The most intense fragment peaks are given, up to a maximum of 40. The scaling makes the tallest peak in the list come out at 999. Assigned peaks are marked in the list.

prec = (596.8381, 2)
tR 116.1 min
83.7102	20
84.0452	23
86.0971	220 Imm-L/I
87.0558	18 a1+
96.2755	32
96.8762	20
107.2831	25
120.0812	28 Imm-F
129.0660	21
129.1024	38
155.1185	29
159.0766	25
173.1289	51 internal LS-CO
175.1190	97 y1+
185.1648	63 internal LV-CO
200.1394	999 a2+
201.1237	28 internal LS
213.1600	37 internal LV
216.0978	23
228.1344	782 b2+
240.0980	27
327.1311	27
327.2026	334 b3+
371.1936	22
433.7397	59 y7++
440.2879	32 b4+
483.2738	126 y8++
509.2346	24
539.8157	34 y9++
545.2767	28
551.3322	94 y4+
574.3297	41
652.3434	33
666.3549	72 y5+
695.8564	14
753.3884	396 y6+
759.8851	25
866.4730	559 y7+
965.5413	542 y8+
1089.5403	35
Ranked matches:
- [Carbamidomethyl]-GLVLSDTFKR: medium

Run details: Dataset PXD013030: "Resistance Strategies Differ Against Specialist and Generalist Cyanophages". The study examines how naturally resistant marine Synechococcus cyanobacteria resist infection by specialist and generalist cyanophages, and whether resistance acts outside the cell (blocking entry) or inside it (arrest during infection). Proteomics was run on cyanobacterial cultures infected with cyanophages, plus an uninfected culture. Sample details: organism: Synechococcus; treatment: cyanophage infection. The proteins had been digested by trypsin. Acquired on Q Exactive with HCD.